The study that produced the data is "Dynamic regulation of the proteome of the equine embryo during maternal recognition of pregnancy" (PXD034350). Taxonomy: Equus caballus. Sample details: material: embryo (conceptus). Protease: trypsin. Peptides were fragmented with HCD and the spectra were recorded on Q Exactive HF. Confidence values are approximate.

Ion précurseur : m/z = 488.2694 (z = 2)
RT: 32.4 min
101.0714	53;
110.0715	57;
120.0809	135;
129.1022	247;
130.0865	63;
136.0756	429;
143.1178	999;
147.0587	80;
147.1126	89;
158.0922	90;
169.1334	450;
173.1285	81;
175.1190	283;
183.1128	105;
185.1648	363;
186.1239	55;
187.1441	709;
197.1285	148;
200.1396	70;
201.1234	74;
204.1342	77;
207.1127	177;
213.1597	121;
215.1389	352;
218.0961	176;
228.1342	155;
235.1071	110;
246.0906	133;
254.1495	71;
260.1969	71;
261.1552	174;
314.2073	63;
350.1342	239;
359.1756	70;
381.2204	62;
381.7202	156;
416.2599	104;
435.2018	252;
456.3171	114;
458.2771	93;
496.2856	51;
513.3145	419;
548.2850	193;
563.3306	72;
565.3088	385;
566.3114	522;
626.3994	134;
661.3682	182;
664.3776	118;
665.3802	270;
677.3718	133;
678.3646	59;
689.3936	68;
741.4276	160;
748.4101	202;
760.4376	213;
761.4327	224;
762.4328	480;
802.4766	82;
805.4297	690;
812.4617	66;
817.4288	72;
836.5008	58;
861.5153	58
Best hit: [Carbamidomethyl]-IGANFLQR (confidence 85%)
Molecular formula: C43H70N14O12
Calculated mass: 974.5298 Da
Share of listed intensity explained: 24%
Bonds covered: 6 of 7
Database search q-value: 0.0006
What each peak is:
m/z 143.1178: a1
m/z 805.4297: y7
m/z 175.1190: y1
m/z 748.4101: y6
m/z 228.1342: b2
m/z 120.0809: immonium F
m/z 677.3718: y5
m/z 416.2599: y3
m/z 158.0922: y1-NH3
m/z 563.3306: y4
m/z 200.1396: a2
m/z 101.0714: immonium Q
Probable co-eluting peptide: YADLPGIAR (2+), giving b2 235.1071, b3 350.1342, y5 513.3145, y6 626.3994, y7 741.4276, y8 812.4617